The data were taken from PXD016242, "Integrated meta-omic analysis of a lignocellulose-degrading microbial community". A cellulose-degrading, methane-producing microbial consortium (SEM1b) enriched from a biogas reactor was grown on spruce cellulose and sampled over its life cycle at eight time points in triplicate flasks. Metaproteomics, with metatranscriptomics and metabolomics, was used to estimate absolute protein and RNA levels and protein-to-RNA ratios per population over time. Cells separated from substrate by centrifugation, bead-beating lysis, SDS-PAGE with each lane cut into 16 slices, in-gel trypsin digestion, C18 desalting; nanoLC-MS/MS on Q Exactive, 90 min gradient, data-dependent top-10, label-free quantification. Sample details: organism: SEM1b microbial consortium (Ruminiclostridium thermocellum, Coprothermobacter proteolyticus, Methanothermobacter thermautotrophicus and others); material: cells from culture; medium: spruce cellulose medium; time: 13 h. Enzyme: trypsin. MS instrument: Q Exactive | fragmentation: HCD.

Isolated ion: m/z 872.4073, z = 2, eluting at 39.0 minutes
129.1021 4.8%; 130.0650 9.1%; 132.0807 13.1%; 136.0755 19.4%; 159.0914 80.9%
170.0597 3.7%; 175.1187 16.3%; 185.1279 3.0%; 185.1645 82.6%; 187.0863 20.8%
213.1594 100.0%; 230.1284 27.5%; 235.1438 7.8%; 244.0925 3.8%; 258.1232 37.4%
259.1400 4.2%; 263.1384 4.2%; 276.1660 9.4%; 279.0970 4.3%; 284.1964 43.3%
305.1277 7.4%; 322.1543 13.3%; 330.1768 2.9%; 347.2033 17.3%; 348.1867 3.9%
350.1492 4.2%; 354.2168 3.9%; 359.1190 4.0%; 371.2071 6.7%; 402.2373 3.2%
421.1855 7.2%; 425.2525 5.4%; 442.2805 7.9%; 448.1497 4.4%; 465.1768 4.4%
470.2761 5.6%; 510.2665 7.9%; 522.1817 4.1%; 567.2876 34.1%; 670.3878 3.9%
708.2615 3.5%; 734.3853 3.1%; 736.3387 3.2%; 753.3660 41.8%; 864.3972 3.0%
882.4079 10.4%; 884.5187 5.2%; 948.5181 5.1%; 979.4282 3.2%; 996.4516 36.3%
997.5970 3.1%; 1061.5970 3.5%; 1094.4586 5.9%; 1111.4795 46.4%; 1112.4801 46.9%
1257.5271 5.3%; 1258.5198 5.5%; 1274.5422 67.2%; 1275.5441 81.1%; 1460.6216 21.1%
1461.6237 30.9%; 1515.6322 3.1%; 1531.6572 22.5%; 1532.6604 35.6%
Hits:
1. VLAWYDNEWGYATR, probability 99%
PTMs: none
Matched intensity: 88%
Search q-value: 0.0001
Protein's organism: Coprothermobacter proteolyticus
Residues whose order the peaks leave open: V1-L2
Fragment matches:
  136.0755 Y immonium
  159.0914 W immonium
  175.1187 y1
  185.1279 internal LA
  185.1645 a2
  213.1594 b2
  230.1284 internal AW-28
  244.0925 internal NE
  258.1232 internal AW
  259.1400 y2-17
  276.1660 y2
  279.0970 internal YD
  284.1964 b3
  322.1543 internal WY-28
  330.1768 y3-17
  347.2033 y3
  350.1492 internal WY
  359.1190 internal DNE
  371.2071 internal LAW
  421.1855 internal AWY
  442.2805 a4
  465.1768 internal WYD
  470.2761 b4
  510.2665 y4
  522.1817 internal YDNE
  567.2876 y5
  736.3387 y6-17
  753.3660 y6
  864.3972 y7-18
  882.4079 y7
  979.4282 y8-17
  996.4516 y8
  1094.4586 y9-17
  1111.4795 y9
  1112.4801 y9 M+1
  1274.5422 y10
  1275.5441 y10 M+1
  1460.6216 y11
  1461.6237 y11 M+1
  1531.6572 y12
  1532.6604 y12 M+1